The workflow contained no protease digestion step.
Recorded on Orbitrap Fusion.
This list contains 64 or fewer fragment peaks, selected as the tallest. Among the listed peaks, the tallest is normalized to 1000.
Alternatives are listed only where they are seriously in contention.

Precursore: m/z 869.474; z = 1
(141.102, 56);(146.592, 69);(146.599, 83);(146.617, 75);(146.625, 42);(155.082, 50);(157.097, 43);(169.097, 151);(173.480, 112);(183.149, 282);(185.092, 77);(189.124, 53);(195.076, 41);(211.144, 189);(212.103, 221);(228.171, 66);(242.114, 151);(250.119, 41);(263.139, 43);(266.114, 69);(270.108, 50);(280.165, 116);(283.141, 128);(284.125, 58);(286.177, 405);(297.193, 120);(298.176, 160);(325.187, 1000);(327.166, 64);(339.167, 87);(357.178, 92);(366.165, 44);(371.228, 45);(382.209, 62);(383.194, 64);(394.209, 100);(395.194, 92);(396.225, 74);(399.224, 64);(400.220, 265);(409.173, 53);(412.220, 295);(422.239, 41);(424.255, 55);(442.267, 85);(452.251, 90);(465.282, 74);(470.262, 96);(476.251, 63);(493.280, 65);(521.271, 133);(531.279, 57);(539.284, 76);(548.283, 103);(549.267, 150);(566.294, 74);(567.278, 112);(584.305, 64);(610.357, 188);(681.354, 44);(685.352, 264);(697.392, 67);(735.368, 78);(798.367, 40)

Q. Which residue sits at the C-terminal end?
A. That is valine (V).

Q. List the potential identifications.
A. ATSPINPAV (prob. 99%)

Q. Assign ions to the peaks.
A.
- 189.124: y2
- 280.165: int SPI-H2O
- 283.141: int NPA
- 286.177: y3
- 298.176: int SPI
- 325.187: int PIN
- 339.167: b4-H2O
- 357.178: b4
- 382.209: y4-H2O
- 383.194: y4-NH3
- 396.225: int INPA
- 399.224: int TSPI
- 400.220: y4
- 412.220: int SPIN
- 422.239: int PINP
- 442.267: a5
- 452.251: b5-H2O
- 470.262: b5
- 493.280: int PINPA
- 566.294: b6-H2O
- 567.278: b6-NH3
- 584.305: b6
- 610.357: y6
- 681.354: b7
- 697.392: y7
- 735.368: b8-NH3

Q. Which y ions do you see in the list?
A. y2, y3, y4, y6 and y7.

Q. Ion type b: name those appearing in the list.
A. b4, b5, b6 and b7.

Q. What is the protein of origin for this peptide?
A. Neural cell adhesion molecule L1 (L1CAM, P32004), residues 1246 to 1254.

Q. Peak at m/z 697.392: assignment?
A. Ion: y7. m/z: 697.392. Corresponds to the last 7 residues (SPINPAV), charge 1+.